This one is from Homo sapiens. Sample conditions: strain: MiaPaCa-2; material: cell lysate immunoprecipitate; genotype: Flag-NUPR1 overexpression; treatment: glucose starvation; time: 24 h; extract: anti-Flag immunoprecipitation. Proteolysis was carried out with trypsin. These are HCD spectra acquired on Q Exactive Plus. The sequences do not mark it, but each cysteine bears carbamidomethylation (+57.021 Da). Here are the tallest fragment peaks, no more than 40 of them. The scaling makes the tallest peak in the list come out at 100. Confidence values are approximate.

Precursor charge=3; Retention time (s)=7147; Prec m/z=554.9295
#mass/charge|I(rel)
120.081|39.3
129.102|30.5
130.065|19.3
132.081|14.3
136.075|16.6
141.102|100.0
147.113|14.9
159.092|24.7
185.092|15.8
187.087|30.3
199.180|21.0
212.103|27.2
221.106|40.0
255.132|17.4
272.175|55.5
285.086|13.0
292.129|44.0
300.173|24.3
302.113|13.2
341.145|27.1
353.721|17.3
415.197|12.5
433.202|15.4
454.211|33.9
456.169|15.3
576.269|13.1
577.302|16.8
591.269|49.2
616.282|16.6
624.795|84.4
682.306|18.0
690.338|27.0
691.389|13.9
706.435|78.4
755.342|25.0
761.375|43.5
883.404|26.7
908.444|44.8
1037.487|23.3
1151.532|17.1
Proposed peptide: LWDPNEFAVHCFK
Reliability: 99%
Formula: C78H107N19O20S; Calculated monoisotopic mass: 1661.7660 Da; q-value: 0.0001
Peak annotations: y10++ 624.795, a2 272.175, y4 591.269, y7 908.444, y6 761.375, F immonium 120.081, y3 454.211, y1-H2O 129.102, internal PN 212.103, internal PNE 341.145, y5 690.338, b6 755.342, W immonium 159.092, b2 300.173, y8 1037.487, y11++ 682.306, y9 1151.532, y10-NH3++ 616.282, internal DPNE 456.169, y1 147.113, internal WD 302.113, y9++ 576.269, b3 415.197